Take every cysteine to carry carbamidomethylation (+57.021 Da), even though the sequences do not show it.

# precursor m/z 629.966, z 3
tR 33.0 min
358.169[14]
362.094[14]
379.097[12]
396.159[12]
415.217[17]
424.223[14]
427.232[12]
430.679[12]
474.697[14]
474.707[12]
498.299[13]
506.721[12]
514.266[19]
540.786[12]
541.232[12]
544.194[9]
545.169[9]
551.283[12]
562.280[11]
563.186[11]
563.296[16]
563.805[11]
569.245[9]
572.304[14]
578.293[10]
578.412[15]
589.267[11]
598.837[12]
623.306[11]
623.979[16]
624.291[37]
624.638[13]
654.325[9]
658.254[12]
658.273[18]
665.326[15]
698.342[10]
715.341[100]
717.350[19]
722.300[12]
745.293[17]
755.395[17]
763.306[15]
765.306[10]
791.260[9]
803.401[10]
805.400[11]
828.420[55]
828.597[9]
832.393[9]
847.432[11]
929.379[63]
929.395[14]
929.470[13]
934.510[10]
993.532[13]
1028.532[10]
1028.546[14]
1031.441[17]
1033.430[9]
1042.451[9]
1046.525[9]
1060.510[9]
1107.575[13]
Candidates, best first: {"PNS[Phospho]PSISPSILSNTEHK": "confident, 99%"}
Mods: phosphorylation on S3 | Theoretical neutral mass: 1886.8775 Da | Cleavages seen: 7 of 16 | Protein: Ataxin-2 (ATXN2, Q99700) | Residues: 859-875 | Organism: Homo sapiens | Observed mass: 1886.876 Da
Peak identities:
- y4, 514.266
- y6, 715.341
- y6^2, 358.169
- y7, 828.420
- y9, 1028.532
- y10^2, 563.296
- y14^2, 755.395
- b3, 379.097
- b5, 563.186
- b7, 763.306
- y10-H2O, 1107.575
- b5-H2O, 545.169
- b6-H3PO4, 578.293
- b6-H2O, 658.254
- b7-H3PO4, 665.326
- b7-H2O, 745.293
- b9-H2O, 929.379
- b10-H2O, 1042.451
- prec-NH3^3, 624.291

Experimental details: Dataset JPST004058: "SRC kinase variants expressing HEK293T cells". Organism: Homo sapiens. The sample: strain: HEK293T; material: cell lysate; extract: TiO2 phosphopeptide enrichment; genotype: GFP only (control). The digestion used trypsin.